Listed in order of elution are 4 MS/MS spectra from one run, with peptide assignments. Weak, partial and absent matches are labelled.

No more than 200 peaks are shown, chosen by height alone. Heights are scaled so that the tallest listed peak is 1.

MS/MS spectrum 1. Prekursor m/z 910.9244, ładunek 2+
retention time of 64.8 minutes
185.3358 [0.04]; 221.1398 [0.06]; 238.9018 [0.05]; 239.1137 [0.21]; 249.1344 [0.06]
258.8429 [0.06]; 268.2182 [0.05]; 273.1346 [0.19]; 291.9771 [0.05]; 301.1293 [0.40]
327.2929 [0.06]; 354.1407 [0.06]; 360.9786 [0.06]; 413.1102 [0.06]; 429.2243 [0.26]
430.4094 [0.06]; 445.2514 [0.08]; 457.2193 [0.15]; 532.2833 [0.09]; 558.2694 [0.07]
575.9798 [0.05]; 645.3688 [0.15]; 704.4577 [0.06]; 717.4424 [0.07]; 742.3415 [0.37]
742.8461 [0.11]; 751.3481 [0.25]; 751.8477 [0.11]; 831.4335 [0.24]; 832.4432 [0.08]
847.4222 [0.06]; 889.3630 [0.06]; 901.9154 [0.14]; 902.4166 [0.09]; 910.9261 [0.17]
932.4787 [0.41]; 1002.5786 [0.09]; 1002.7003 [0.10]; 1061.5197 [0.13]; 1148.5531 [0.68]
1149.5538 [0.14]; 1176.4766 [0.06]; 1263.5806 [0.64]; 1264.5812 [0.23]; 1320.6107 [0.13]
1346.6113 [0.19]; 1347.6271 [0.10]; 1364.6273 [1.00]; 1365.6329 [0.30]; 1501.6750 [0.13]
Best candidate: GVYHTDSETGELSGNVR (very strong, 99%)
Theoretical neutral mass: 1819.8337 Da
Observed mass: 1819.834 Da
Residues whose order the peaks leave open: G1-Y3, G10-E11, G14-R17
Identified fragments: internal-HT (239.1137); internal-YH-CO (273.1346); internal-YH (301.1293); internal-HTD (354.1407); a4 (429.2243); y4 (445.2514); b4 (457.2193); y5 (532.2833); b5 (558.2694); y6 (645.3688); y14-H2O^2 (742.3415); y14-H2O^2 isotope (742.8461); y14^2 (751.3481); y14^2 isotope (751.8477); y8 (831.4335); y8 isotope (832.4432); b8 (889.3630); prec-H2O^2 (901.9154); prec-H2O^2 isotope (902.4166); prec^2 (910.9261); y9 (932.4787); y10 (1061.5197); y11 (1148.5531); y11 isotope (1149.5538); b11 (1176.4766); y12 (1263.5806); y12 isotope (1264.5812); y13-H2O (1346.6113); y13 (1364.6273); y13 isotope (1365.6329); y14 (1501.6750)

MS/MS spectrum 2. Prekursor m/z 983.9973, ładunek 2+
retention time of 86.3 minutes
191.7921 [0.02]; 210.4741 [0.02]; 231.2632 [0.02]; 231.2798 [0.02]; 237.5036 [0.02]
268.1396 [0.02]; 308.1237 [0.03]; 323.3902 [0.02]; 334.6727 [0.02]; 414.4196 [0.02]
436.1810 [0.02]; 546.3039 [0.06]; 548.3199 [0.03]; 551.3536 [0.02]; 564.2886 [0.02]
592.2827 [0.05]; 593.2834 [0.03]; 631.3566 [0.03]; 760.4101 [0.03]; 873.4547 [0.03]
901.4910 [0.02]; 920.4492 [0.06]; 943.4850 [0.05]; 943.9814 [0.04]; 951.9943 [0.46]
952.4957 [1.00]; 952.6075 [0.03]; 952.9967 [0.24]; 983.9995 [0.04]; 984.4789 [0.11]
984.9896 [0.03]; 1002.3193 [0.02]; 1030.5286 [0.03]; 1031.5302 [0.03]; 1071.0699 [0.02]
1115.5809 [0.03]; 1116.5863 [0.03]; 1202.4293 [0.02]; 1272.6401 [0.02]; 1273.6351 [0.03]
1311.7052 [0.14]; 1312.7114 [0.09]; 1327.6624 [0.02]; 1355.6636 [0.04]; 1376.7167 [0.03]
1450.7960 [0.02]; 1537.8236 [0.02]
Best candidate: SGYQRPVIEGGQM(+15.99)PIYR (strong, 90%)
Theoretical neutral mass: 1965.9731 Da
Observed mass: 1965.980 Da
Residues whose order the peaks leave open: S1-Y3, P6-I8, G10-Q12, P14-R17
Identified fragments: b3 (308.1237); b4 (436.1810); y4 (548.3199); a5 (564.2886); b5 (592.2827); b5 isotope (593.2834); y5-CH4SO (631.3566); y8-CH4SO (873.4547); b8 (901.4910); prec-CH4SO^2 (951.9943); prec-CH4SO^2 isotope (952.4957); prec-CH4SO^2 2nd isotope (952.9967); b9 (1030.5286); b9 isotope (1031.5302); y10-CH4SO (1115.5809); y10-CH4SO isotope (1116.5863); b12 (1272.6401); b12 isotope (1273.6351); y12-CH4SO (1311.7052); y12-CH4SO isotope (1312.7114); b13-CH4SO (1355.6636)

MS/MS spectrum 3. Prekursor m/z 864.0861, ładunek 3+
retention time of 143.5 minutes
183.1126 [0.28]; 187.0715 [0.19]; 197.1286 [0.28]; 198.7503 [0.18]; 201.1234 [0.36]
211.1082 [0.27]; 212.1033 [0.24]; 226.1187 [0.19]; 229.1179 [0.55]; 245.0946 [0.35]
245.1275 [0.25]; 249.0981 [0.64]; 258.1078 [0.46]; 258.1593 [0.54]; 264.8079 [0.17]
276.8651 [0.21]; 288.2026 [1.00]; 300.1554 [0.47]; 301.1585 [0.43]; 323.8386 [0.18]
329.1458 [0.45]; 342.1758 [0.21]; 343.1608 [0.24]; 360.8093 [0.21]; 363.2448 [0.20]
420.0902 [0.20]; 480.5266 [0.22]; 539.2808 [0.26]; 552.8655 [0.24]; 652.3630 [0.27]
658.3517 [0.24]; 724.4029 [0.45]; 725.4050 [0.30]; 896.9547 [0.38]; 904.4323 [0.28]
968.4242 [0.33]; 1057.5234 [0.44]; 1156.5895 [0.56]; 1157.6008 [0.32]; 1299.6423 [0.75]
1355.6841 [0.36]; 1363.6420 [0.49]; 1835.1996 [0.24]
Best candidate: EVNPVIPFSPM(+15.99)PGGALTANTQM(+15.99)MR (weak, 50%); EVNPVIPFSPM(+15.99)PGGALTANTQMM(+15.99)R (weak, 40%)
Positional isomers that this scan does not fully resolve.
Observed mass: 2589.236 Da
Identified fragments, assuming the first: a2 (201.1234); b2-H2O (211.1082); internal-PGG (212.1033); b2 (229.1179); b3 (343.1608); b5 (539.2808); b6 (652.3630); y8-CH4SO (904.4323); y8 (968.4242); y13-CH4SO (1299.6423); y13 (1363.6420)

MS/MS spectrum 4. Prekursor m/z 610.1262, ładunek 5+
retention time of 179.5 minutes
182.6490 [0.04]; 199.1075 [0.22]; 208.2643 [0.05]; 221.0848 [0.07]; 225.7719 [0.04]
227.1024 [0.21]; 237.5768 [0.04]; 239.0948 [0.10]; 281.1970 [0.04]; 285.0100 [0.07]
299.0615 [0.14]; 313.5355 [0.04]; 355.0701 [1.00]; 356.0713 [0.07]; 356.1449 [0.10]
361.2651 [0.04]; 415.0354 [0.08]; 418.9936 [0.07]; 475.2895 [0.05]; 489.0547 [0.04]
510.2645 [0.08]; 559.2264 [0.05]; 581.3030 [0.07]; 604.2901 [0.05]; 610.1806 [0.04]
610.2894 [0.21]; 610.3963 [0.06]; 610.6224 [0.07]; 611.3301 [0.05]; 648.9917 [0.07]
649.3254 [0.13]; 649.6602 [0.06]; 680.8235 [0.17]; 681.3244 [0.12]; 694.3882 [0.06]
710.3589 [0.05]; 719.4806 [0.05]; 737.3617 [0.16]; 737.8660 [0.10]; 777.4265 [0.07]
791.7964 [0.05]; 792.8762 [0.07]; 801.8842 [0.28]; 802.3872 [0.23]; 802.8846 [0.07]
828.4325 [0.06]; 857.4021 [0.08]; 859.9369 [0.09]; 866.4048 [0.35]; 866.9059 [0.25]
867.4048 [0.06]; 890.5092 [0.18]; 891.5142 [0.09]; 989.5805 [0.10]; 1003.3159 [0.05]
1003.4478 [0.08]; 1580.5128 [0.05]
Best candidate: AGLLHDIGLVLPETEMPHALAGM(+15.99)EFLKK (very weak, 35%); AGLLHDIGLVLPETEM(+15.99)PHALAGMEFLKK (very weak, 25%); anything else (weak, 40%)
Positional isomers that this scan does not fully resolve.
Observed mass: 3045.595 Da
Identified fragments, assuming the first: y17^3 (648.9917); y17^3 isotope (649.3254); y17^3 2nd isotope (649.6602); b8 (777.4265); y15^2 (859.9369); b9 (890.5092); b9 isotope (891.5142); b10 (989.5805)

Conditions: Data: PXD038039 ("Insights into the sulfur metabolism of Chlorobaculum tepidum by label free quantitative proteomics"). Source organism: Chlorobaculum tepidum TLS. Label-free proteomics of the green sulfur bacterium Chlorobaculum tepidum at different metabolic states: sulfur production (10 h), start (20 h) and end (40 h) of sulfur consumption after incubation. Whole cell lysates and purified extracellular sulfur globules were analysed. Conditions of this sample: material: whole cell lysate; time: 40 hours post incubation. Cleaved with trypsin. Fragmented using HCD.